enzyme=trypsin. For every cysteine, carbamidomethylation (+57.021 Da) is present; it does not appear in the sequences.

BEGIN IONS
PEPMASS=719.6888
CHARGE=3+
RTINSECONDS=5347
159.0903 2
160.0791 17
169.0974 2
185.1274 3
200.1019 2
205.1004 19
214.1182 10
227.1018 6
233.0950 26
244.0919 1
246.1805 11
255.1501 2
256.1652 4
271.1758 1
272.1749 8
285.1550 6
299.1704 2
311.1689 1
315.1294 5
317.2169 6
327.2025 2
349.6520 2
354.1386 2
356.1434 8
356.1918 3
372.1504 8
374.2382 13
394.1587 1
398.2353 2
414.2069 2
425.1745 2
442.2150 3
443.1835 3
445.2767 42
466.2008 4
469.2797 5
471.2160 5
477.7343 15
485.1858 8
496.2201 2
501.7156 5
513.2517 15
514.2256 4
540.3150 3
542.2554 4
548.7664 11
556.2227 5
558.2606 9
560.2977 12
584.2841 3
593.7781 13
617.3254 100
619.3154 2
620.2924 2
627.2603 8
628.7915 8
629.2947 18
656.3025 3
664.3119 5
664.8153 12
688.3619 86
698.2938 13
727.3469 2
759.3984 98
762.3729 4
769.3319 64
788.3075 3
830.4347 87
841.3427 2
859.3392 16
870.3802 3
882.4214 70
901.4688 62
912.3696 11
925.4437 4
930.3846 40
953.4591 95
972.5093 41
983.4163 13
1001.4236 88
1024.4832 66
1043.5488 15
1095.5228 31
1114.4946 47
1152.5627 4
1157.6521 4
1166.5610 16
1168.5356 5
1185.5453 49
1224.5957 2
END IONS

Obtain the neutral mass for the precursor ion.
Mass (neutral) 2156.045 Da, computed as (m/z − 1.00728) × 3.

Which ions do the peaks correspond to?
[(246.18, "y(2)"), (317.22, "y(3)"), (374.24, "y(4)"), (445.28, "y(5)"), (560.30, "y(6)"), (617.33, "y(7)"), (688.36, "y(8)"), (759.40, "y(9)"), (830.43, "y(10)"), (901.47, "y(11)"), (972.51, "y(12)"), (1043.55, "y(13)"), (233.10, "b(2)"), (788.31, "b(7)"), (859.34, "b(8)"), (930.38, "b(9)"), (1001.42, "b(10)"), (1114.49, "b(11)"), (1185.55, "b(12)"), (841.34, "b(8)-H2O"), (912.37, "b(9)-H2O"), (983.42, "b(10)-H2O"), (205.10, "a(2)"), (185.13, "int AL"), (200.10, "int AAG"), (214.12, "int AAA"), (227.10, "int PE"), (244.09, "int AGD"), (256.17, "int AAL"), (285.16, "int AAAA"), (299.17, "int AGAV"), (315.13, "int AAGD"), (327.20, "int AAAL"), (356.14, "int PEE"), (485.19, "int PEEE"), (556.22, "int PEEEA"), (627.26, "int PEEEAA")]

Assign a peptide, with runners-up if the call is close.
MTPEEEAAAALAAAAAAGDAGAVK
P(correct): 0.99